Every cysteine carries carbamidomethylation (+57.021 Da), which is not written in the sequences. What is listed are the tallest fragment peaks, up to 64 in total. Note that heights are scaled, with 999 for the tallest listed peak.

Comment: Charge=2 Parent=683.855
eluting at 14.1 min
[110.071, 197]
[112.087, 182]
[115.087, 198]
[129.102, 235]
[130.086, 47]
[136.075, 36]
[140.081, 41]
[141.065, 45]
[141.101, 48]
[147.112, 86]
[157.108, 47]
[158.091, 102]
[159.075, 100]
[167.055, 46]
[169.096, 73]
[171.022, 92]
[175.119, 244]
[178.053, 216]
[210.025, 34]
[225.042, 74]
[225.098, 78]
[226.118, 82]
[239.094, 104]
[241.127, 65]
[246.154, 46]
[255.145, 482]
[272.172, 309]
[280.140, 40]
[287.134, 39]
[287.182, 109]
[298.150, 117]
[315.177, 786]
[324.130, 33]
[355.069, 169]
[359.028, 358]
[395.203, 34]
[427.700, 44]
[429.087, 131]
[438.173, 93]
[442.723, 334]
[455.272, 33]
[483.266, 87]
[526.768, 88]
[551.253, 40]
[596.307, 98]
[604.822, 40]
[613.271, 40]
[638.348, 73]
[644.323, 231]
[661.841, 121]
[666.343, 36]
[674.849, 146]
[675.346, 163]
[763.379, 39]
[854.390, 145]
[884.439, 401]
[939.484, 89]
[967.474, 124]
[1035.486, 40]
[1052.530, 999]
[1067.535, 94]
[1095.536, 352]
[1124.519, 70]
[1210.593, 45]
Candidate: GTRPAPGGCIQPR
Confidence in the match: 0.99
Modifications: only the fixed ones; Formula: C56H95N21O17S; Matched intensity: 66%; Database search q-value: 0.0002; Protein match: Calcium/calmodulin-dependent protein kinase kinase 2 (CAMKK2, Q96RR4); Neutral mass: 1365.695 Da
Peaks accounted for:
- 112.09: immonium R-NH3
- 141.07: b2-H2O
- 141.10: int. PA-CO
- 157.11: y1-H2O
- 158.09: y1-NH3
- 159.08: b2
- 169.10: int. PA
- 175.12: y1
- 226.12: int. QP
- 255.15: y2-NH3
- 272.17: y2
- 287.18: a3
- 298.15: b3-NH3
- 315.18: b3
- 395.20: b4-NH3
- 427.70: b9^2
- 442.72: y8^2
- 455.27: a5
- 483.27: b5
- 526.77: y10^2
- 596.31: y11-NH3^2
- 604.82: y11^2
- 613.27: int. PGGCIQ
- 674.85: parent-H2O^2
- 675.35: parent-NH3^2
- 854.39: b9
- 884.44: y8
- 939.48: a10
- 967.47: b10
- 1052.53: y10
- 1067.54: a11
- 1095.54: b11

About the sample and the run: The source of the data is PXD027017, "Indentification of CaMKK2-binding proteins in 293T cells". Species sampled: Homo sapiens. Sample conditions: strain: HEK293T; material: cells; genotype: overexpression of Flag-CaMKK2; treatment: pull-down with bait Flag-CaMKK2; extract: anti-Flag immunoprecipitate. The digesting enzyme was trypsin. Note that the data were acquired on Q Exactive with HCD fragmentation.